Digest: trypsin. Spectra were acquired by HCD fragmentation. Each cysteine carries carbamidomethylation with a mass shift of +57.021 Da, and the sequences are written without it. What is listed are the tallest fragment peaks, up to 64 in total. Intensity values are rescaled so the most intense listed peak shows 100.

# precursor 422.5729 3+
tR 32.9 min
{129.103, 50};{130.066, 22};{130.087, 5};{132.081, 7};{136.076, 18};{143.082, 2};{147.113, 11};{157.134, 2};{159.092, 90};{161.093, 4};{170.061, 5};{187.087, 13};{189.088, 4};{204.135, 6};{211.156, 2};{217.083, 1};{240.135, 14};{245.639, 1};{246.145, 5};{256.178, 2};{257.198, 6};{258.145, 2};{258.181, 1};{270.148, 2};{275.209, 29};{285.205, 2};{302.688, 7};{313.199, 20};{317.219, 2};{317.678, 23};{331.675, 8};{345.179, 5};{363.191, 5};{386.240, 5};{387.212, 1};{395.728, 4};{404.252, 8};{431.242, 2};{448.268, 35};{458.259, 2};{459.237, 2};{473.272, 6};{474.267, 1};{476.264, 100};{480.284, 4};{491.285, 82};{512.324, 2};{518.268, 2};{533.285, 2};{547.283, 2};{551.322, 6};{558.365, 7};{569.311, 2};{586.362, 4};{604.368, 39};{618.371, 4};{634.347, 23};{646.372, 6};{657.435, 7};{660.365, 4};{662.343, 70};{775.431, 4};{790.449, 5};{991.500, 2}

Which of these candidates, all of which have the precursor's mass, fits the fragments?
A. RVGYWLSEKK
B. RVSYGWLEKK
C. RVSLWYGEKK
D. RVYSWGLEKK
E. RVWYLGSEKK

RVGYWLSEKK (A).

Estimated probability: 0.99
Labelled peaks: 129.103 (y1-H2O), 130.087 (y1-NH3), 136.076 (immonium Y), 147.113 (y1), 159.092 (immonium W), 189.088 (int SE-CO), 217.083 (int SE), 240.135 (int EK-H2O), 246.145 (y4 2+), 256.178 (b2), 257.198 (y2-H2O), 258.145 (int EK), 258.181 (y2-NH3), 275.209 (y2), 285.205 (a3), 302.688 (y5 2+), 313.199 (b3), 331.675 (b5 2+), 345.179 (int SEK), 386.240 (y3-H2O), 387.212 (y6-NH3 2+), 395.728 (y6 2+), 404.252 (y3), 448.268 (a4), 459.237 (b4-NH3), 473.272 (y4-H2O), 476.264 (b4), 491.285 (y4), 586.362 (y5-H2O), 604.368 (y5), 634.347 (a5), 662.343 (b5), 775.431 (b6), 790.449 (y6), 991.500 (b8)